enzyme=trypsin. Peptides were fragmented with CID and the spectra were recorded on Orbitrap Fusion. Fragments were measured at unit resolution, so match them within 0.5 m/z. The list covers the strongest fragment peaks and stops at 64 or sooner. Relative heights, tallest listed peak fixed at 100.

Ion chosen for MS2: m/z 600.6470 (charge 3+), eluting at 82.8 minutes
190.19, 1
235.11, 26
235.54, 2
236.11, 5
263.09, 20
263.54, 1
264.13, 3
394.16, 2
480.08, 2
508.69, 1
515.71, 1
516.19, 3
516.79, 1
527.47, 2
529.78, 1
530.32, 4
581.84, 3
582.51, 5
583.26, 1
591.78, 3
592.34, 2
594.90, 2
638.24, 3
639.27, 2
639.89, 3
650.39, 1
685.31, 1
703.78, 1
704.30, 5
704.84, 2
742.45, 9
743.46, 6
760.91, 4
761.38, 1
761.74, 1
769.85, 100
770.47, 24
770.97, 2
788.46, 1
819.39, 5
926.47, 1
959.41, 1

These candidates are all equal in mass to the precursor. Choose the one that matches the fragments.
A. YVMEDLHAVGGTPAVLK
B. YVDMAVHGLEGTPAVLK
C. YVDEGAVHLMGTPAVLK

A. Matched b and y ions by option: 16 for A, 7 for B and 8 for C.

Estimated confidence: firm, 99%
Peak identities:
  235.11 a2
  263.09 b2
  581.84 y12^2
  638.24 b5
  704.30 y14^2
  742.45 y8
  769.85 y15^2
  770.47 b15^2